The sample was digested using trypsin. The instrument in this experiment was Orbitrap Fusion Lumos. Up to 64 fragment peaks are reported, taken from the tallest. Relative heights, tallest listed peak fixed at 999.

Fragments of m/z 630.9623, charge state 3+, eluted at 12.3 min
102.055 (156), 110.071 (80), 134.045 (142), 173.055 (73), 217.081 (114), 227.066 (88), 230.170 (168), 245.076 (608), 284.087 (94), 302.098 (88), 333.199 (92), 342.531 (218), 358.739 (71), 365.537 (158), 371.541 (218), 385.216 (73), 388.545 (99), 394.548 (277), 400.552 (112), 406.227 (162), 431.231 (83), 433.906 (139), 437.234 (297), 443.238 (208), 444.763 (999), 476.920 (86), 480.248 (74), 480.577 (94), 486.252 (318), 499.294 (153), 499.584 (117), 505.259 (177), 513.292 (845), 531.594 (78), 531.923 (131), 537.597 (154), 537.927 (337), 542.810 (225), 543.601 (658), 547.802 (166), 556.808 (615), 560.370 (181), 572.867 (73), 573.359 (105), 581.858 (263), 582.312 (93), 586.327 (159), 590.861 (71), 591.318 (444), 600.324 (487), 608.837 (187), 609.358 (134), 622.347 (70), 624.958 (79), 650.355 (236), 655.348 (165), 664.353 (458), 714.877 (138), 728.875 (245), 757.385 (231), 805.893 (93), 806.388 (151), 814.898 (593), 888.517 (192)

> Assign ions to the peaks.
y1 at 134.045 | b2^2+ at 358.739 | b4 at 888.517 | b4^2+ at 444.763 | b5^2+ at 513.292 | b6^2+ at 556.808 | b7^2+ at 600.324 | b8^2+ at 664.353 | b9^2+ at 728.875 | b10^2+ at 757.385 | b11^2+ at 814.898 | y2-18 at 245.076 | b6-18^2+ at 547.802 | b7-18^2+ at 591.318 | b8-18^2+ at 655.348 | b11-18^2+ at 805.893 | b11-17^2+ at 806.388 | precursor-18^3+ at 624.958 | int GD at 173.055 | int EGD-18 at 284.087 | int EGD at 302.098 | imm E at 102.055 | imm H at 110.071 | intact tag at 230.170

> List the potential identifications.
(+229.16)-K(+229.16)EGDHSSQEGDED [high]

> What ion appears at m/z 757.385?
For m/z 757.385, the assignment is b10^2+: the first 10 residues (KEGDHSSQEG), charge 2+.

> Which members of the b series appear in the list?
b2, b4, b5, b6, b7, b8, b9, b10 and b11.